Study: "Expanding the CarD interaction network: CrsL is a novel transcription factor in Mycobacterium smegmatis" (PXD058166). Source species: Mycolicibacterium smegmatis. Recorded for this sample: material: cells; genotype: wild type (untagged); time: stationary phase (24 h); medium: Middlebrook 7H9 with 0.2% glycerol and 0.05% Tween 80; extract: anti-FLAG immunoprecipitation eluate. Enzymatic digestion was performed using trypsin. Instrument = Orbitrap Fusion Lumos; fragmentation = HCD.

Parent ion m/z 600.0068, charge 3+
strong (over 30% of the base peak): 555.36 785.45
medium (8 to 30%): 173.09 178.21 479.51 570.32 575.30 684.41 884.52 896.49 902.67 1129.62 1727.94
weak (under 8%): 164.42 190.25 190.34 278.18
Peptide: IAGTNLVSGTVTEPGILR (90%)
Modified residues: none | Formula: C78H136N22O26 | Calculated mass: 1796.9996 Da | Explained intensity: 73% | Backbone bonds with an ion: 6 of 17 | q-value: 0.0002 | From protein: Molybdenum import ATP-binding protein ModC (MSMEG_2014, A0QTZ0) | Position in protein: 234-251 | Species: Mycolicibacterium smegmatis | Neutral mass: 1796.999 Da
Ions assigned: 555.36 [y5], 278.18 [y5++], 684.41 [y6], 785.45 [y7], 884.52 [y8], 1129.62 [y11], 570.32 [b6], 896.49 [b10-H2O]